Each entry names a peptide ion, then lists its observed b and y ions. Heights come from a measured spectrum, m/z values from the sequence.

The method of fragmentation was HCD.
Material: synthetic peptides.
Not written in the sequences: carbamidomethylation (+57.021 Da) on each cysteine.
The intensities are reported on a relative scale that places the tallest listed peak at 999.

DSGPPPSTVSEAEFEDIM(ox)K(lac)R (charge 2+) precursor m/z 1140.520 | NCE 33
175.119 197 y1
357.140 482 b4
454.193 334 b5
522.270 265 y3
635.354 368 y4
750.381 293 y5
838.394 163 b9
879.424 249 y6
962.454 974 y16^2
1010.980 946 y17^2
1026.492 270 y7
1155.535 282 y8
1226.572 227 y9
1355.615 324 y10
1442.647 999 y11
1541.715 235 y12
1642.763 250 y13
1826.848 493 y15
1923.900 394 y16

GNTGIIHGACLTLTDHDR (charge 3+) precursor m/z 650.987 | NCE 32
172.072 370 b2
175.119 412 y1
214.106 57 y3^2
273.119 170 b3
290.146 77 y2
322.143 142 y5^2
330.141 90 b4
378.685 64 y6^2
427.205 676 y3
429.209 157 y7^2
443.225 73 b5
542.232 383 y4
547.774 29 b11^2
556.309 14 b6
565.767 23 y9^2
598.298 27 b12^2
629.796 124 y11^2
643.279 740 y5
693.368 76 b7
698.325 273 y12^2
754.867 190 y13^2
756.363 999 y6
811.409 4 y14^2
821.426 41 b9
831.407 29 b16^2
839.920 177 y15^2
857.411 542 y7
890.444 95 y16^2
947.465 15 y17^2
970.495 150 y8
981.457 51 b10
1094.541 65 b11
1130.526 130 y9
1195.589 55 b12
1201.563 60 y10
1258.584 142 y11
1308.673 4 b13
1395.643 29 y12

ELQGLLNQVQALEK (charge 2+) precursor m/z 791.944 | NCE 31
147.113 393 y1
243.134 293 b2
276.155 183 y2
371.193 256 b3
389.239 224 y3
408.235 23 y7^2
428.214 304 b4
460.277 558 y4
541.298 170 b5
578.340 16 y10^2
588.335 264 y5
670.880 134 y12^2
687.404 365 y6
768.425 39 b7
815.462 84 y7
929.505 999 y8
1042.589 513 y9
1155.673 272 y10
1194.648 47 b11
1212.695 616 y11
1307.732 29 b12
1340.753 80 y12

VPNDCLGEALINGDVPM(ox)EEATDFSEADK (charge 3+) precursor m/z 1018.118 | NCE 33
147.113 286 y1
197.128 75 b2
262.140 158 y2
333.177 253 y3
462.219 137 y4
549.251 188 y5
696.320 277 y6
743.306 999 y13^2
756.334 189 b7
811.347 161 y7
912.395 371 y8
983.432 257 y9
1112.474 301 y10
1241.517 375 y11
1388.552 104 y12
1485.605 577 y13

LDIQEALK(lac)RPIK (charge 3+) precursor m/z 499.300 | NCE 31
147.113 376 y1
229.118 615 b2
260.197 22 y2
342.202 124 b3
413.779 101 y6^2
449.298 89 y7^2
470.261 10 b4
513.351 154 y4
513.819 230 y8^2
577.848 560 y9^2
634.390 672 y10^2
670.341 36 b6
691.904 999 y11^2
713.467 122 y5
826.551 277 y6
897.588 313 y7
1026.631 287 y8
1139.642 17 b9
1154.689 75 y9
1236.695 12 b10

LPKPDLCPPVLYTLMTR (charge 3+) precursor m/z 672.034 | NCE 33
175.119 347 y1
211.144 96 b2
276.163 90 b5^2
276.167 90 y2
311.173 73 y5^2
339.239 51 b3
407.207 159 y3
412.720 57 b7^2
461.247 155 b8^2
509.773 191 b9^2
520.291 300 y4
547.307 99 y9^2
595.834 574 y10^2
621.339 453 y5
784.402 834 y6
824.433 481 b7
897.486 999 y7
996.555 186 y8
1093.607 490 y9
1117.607 169 b10
1190.660 240 y10

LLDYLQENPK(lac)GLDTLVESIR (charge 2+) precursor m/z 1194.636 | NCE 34
175.119 982 y1
227.175 219 b2
288.203 222 y2
342.202 610 b3
375.235 318 y3
504.278 295 y4
505.266 249 b4
603.346 174 y5
817.478 396 y7
1102.610 346 y10
1399.779 999 y12
1513.822 312 y13
1770.923 182 y15

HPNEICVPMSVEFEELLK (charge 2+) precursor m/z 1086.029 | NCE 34
147.113 332 y1
235.119 999 b2
260.197 207 y2
373.281 125 y3
502.324 166 y4
591.289 94 b5
631.366 64 y5
751.319 117 b6
778.435 106 y6
850.388 553 b7
907.477 88 y7
1006.546 52 y8
1078.481 120 b9
1224.618 73 y10
1264.581 115 b11
1321.671 497 y11
1393.624 135 b12
1420.739 60 y12
1580.770 85 y13

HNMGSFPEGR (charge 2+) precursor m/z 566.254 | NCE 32
175.119 915 y1
232.140 260 y2
252.109 727 b2
383.150 116 b3
440.171 103 b4
440.703 57 y8^2
450.687 46 b8^2
458.236 217 y4
527.203 14 b5
605.304 92 y5
674.271 32 b6
692.336 115 y6
749.358 411 y7
880.398 605 y8
900.367 10 b8
994.441 999 y9

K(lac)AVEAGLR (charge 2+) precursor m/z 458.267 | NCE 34
175.119 251 y1
272.160 206 b2
288.203 60 y2
371.229 120 b3
416.262 179 y4
545.304 374 y5
644.373 999 y6
715.410 850 y7

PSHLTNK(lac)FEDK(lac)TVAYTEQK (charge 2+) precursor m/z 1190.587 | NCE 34
147.113 179 y1
275.171 549 y2
322.151 723 b3
404.214 343 y3
435.235 416 b4
505.262 933 y4
536.283 249 b5
650.326 354 b6
668.325 744 y5
721.352 159 b11^2
739.362 999 y6
771.875 111 b12^2
821.410 68 b13^2
838.430 237 y7
850.442 498 b7
939.478 204 y8
997.510 282 b8
1098.545 145 y17^2
1126.553 219 b9
1139.594 285 y9
1241.580 373 b10
1254.621 106 y10
1383.664 188 y11
1441.696 198 b11
1530.732 186 y12
1542.743 159 b12
1641.812 87 b13
1712.849 155 b14
1945.939 154 y15

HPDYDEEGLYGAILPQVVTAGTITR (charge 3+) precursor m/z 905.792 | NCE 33
175.119 109 y1
235.119 28 b2
276.167 17 y2
389.251 10 y3
443.664 9 b7^2
472.175 39 b8^2
490.298 14 y4
513.209 13 b4
528.717 54 b9^2
547.320 91 y5
571.830 95 y11^2
610.249 40 b10^2
618.357 79 y6
628.236 23 b5
638.759 73 b11^2
674.278 19 b12^2
719.405 131 y7
757.279 15 b6
818.473 185 y8
886.321 29 b7
917.541 144 y9
943.343 168 b8
1044.570 13 y20^2
1045.600 56 y10
1056.427 291 b9
1142.653 999 y11
1219.490 33 b10
1255.737 176 y12
1276.512 70 b11
1347.549 259 b12
1368.821 35 y13
1460.633 93 b13
1573.717 68 b14

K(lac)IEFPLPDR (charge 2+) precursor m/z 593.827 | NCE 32
175.119 192 y1
290.146 4 y2
299.171 31 y5^2
314.207 374 b2
344.189 2 b5^2
372.706 13 y6^2
387.199 190 y3
443.250 303 b3
500.283 43 y4
590.318 37 b4
597.336 736 y5
687.371 18 b5
744.404 401 y6
800.455 13 b6
873.446 999 y7
986.531 153 y8
1012.535 3 b8